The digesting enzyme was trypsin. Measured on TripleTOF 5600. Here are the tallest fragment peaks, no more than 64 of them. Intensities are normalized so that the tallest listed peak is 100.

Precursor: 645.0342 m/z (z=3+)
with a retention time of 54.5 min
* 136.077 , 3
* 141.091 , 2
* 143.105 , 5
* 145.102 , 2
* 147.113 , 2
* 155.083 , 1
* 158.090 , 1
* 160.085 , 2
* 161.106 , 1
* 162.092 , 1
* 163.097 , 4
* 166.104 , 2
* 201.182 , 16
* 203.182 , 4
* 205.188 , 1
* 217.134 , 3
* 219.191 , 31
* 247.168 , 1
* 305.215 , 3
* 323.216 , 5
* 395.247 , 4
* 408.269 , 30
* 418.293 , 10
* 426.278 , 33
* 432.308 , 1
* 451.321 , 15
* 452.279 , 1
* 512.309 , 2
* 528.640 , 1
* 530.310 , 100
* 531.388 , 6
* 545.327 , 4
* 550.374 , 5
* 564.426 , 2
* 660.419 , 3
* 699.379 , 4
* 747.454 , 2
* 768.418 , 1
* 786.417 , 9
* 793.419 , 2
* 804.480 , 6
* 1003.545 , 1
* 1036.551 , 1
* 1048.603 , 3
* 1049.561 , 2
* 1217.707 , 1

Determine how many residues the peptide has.
It contains 12 residues.

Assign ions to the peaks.
y1 at 451.321; y3 at 699.379; y4 at 786.417; b1 at 418.293; b2 at 531.388; b3 at 660.419; b4 at 747.454; b5 at 804.480; b7 at 1048.603; y4-18 at 768.418; intact tag at 305.215

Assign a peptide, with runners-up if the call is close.
(+304.21)-ILESGPFVSC(+45.99)VK(+304.21)
Posterior probability: 90%

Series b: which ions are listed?
b1, b2, b3, b4, b5 and b7.

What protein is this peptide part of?
Serotransferrin (TF, Q29443, Bos taurus), residues 48 to 59.

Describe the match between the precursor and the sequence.
Calculated m/z 645.0297 implies an error of +6.9 ppm.

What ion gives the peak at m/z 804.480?
m/z 804.480, ion b5, the first 5 residues (ILESG), charge 1+.